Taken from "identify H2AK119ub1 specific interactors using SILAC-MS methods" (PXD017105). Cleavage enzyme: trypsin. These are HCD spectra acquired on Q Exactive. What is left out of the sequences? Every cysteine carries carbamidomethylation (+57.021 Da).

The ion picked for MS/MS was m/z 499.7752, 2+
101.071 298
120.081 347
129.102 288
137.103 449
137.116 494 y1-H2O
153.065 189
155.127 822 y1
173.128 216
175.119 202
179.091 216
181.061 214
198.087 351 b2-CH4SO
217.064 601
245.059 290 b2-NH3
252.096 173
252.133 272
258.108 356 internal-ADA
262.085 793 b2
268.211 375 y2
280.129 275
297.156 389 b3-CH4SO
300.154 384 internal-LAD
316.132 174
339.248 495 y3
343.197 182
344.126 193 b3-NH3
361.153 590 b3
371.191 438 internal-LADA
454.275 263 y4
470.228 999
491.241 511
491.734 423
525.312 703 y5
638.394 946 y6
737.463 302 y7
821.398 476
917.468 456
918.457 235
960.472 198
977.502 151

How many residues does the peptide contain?
It has 9 residues.

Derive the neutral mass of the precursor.
997.536 Da, the result of (m/z minus 1.00728) times 2.

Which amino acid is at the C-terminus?
Lysine (K)

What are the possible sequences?
M[+15.9949]NVLADALK[+8.0142]
Assignment confidence: 0.99
Alternatives: none in contention

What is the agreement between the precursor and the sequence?
The theoretical m/z is 499.7752, which gives an error of +0.1 ppm.

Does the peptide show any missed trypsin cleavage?
None.

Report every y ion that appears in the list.
y1, y2, y3, y4, y5, y6 and y7.